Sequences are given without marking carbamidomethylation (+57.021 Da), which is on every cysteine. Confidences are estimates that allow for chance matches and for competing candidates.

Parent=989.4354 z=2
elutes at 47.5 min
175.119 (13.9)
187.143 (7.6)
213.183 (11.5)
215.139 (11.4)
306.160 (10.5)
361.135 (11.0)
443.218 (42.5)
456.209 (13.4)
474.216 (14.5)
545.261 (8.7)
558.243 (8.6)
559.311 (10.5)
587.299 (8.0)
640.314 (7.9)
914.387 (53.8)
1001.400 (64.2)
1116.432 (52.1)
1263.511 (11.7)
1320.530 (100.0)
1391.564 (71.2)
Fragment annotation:
  175.119 y1
  187.143 a2
  215.139 b2
  306.160 y2
  361.135 internal-TGSD
  443.218 y3
  456.209 b5-H2O
  474.216 b5
  558.243 y4
  559.311 a6
  587.299 b6
  914.387 y8
  1001.400 y9
  1116.432 y10
  1263.511 y11
  1320.530 y12
  1391.564 y13
Proposed peptide: LTGSDLAGFDSPGSDDHMR
Estimated probability: 99%
Other candidates: -
Modifications: none
Monoisotopic mass: 1976.8534 Da
Precursor mass error: +1.4 ppm
Cleavages seen: 12 of 18
Neutral mass: 1976.856 Da

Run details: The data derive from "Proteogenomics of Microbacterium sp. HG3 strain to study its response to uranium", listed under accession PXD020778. Species: Microbacterium sp. Sample details: strain: HG3. Proteolytic enzyme: trypsin. These spectra were measured on Q Exactive HF.